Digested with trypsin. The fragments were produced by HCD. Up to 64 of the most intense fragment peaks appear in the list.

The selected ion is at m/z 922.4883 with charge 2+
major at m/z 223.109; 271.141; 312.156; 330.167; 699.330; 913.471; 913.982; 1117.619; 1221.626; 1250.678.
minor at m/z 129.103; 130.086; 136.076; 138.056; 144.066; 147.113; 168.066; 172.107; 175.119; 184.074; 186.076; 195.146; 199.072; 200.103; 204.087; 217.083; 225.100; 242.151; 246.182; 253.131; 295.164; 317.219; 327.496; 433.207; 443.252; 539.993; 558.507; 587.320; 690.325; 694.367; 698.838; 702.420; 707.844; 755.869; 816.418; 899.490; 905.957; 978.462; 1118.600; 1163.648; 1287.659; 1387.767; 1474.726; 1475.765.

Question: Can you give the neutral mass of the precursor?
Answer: 1842.962 Da [(m/z − 1.00728) × 2].

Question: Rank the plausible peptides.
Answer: QAAVSHSTGGVFTNGLAVK (prob. 99%)

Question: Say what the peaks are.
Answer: 147.11 -> y1 +K; 246.18 -> y2 +V; 317.22 -> y3 +A; 702.42 -> y7; 1163.65 -> y12; 1250.68 -> y13 +S; 694.37 -> y14++ +H; 200.10 -> b2 +QA; 271.14 -> b3 +A; 707.84 -> b15++; 129.10 -> y1-H2O; 130.09 -> y1-NH3; 253.13 -> b3-H2O; 978.46 -> b11-NH3; 698.84 -> b15-H2O++; 699.33 -> b15-NH3++; 755.87 -> b16-NH3++; 172.11 -> a2; 913.98 -> precursor-NH3++; 242.15 -> internal AAV

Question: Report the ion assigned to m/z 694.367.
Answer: The peak at m/z 694.367 is y14++: the last 14 residues (HSTGGVFTNGLAVK), charge 2+.

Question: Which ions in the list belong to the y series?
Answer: y1, y2, y3, y7, y12, y13 and y14.

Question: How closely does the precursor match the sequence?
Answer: The computed m/z is 922.4867; the error is therefore +1.8 ppm.

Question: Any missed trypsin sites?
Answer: Zero missed sites.